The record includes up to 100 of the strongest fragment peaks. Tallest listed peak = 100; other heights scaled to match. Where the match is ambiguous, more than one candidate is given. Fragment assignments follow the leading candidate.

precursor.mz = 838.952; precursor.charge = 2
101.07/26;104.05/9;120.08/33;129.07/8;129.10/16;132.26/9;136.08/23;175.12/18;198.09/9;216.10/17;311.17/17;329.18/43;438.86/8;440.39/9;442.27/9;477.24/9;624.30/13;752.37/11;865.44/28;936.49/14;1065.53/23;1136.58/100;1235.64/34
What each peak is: {"175.12": "y1 +R", "477.24": "y5", "624.30": "y6 +F", "752.37": "y7 +Q", "865.44": "y8 +I", "936.49": "y9 +A", "1065.53": "y10 +E", "1136.58": "y11 +A", "1235.64": "y12 +V", "329.18": "b3 +LSQ", "442.27": "b4 +L", "311.17": "b3-H2O", "198.09": "int(SQ-H2O)", "216.10": "int(SQ)", "101.07": "Imm-Q", "120.08": "Imm-F"}
Candidate peptides: {"LSQLVAEAIQFGTSGR": "99%"}
Formula: C73H121N21O24
Matched intensity: 83%
Cleavages seen: 10 of 15
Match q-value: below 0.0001
Source protein: Mini-ribonuclease 3 (mrnC, O31418)
Protein's organism: Bacillus subtilis

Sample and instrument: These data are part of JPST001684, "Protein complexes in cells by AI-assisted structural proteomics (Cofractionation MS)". Material from Bacillus subtilis subsp. subtilis str. 168 was analysed. Sample details: strain: 168. Protein digestion was performed with trypsin. MS used: Q Exactive.